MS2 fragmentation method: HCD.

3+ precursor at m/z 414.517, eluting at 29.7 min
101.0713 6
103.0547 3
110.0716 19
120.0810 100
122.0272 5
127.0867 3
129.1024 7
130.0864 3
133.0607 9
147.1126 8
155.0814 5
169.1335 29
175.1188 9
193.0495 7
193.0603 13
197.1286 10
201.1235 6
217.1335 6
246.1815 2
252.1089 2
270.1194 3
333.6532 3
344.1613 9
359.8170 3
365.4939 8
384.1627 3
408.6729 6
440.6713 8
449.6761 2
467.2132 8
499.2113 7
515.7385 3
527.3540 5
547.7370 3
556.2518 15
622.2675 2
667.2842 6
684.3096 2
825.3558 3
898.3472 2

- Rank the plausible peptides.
  FPVEM(ox)THNHN
Reliability: near certain
Could also be: none found

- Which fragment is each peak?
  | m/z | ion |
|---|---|
| 110.0716 | H immonium |
| 120.0810 | F immonium |
| 133.0607 | y1+ |
| 169.1335 | int PV-CO |
| 197.1286 | int PV |
| 217.1335 | a2+ |
| 252.1089 | y2-H2O+ |
| 270.1194 | y2+ |
| 365.4939 | y9+++ |
| 384.1627 | y3+ |
| 440.6713 | y7-H2O++ |
| 449.6761 | y7++ |
| 467.2132 | y8-CH4SO++ |
| 499.2113 | y8++ |
| 515.7385 | y9-CH4SO++ |
| 547.7370 | y9++ |
| 622.2675 | y5+ |
| 898.3472 | y7+ |